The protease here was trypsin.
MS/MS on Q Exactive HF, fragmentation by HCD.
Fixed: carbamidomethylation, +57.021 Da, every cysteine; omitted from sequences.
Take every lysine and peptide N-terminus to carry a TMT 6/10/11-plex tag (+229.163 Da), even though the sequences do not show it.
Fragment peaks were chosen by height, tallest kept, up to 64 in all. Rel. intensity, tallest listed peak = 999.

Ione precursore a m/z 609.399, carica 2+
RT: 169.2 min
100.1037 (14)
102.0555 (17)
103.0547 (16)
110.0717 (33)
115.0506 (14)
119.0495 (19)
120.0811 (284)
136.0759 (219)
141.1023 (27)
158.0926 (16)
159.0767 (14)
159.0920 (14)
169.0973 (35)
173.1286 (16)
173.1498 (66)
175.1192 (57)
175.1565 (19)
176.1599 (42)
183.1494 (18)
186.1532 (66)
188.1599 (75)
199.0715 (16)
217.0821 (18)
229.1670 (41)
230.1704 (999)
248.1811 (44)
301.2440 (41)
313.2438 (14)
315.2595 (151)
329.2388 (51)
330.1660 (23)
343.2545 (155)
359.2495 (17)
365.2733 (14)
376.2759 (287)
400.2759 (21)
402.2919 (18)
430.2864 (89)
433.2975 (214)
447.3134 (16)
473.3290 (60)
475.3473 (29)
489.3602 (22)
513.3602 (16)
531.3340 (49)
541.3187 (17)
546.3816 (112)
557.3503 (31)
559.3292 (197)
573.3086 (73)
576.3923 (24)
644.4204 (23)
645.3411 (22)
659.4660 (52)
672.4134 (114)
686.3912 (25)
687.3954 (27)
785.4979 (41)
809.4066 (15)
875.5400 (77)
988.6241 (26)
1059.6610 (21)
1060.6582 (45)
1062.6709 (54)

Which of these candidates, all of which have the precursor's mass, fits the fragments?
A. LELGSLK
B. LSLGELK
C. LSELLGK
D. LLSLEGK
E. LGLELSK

LSELLGK, listed as C. Count of matched b and y ions: 5 for A, 5 for B, 10 for C, 5 for D and 6 for E.

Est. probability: 98%
Ion assignments: 376.2759 = y(1)+, 433.2975 = y(2)+, 546.3816 = y(3)+, 659.4660 = y(4)+, 875.5400 = y(6)+, 343.2545 = b(1)+, 430.2864 = b(2)+, 559.3292 = b(3)+, 672.4134 = b(4)+, 785.4979 = b(5)+, 359.2495 = y(1)-NH3+, 541.3187 = b(3)-H2O+, 315.2595 = a(1)+, 402.2919 = a(2)+, 531.3340 = a(3)+, 644.4204 = a(4)+, 330.1660 = internal SEL, 102.0555 = imm E, 230.1704 = tag ion